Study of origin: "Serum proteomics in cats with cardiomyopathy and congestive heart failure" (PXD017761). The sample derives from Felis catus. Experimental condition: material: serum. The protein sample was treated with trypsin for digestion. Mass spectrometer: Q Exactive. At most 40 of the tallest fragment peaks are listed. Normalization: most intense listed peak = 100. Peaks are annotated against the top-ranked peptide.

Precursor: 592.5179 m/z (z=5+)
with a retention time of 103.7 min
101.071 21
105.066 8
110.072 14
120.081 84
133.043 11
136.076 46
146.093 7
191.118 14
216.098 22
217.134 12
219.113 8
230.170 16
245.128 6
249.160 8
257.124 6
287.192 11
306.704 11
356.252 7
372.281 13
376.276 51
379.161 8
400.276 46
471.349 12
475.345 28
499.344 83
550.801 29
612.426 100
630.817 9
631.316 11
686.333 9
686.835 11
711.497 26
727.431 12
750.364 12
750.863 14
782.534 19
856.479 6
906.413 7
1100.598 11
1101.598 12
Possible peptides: unassigned
Observed mass: 2957.553 Da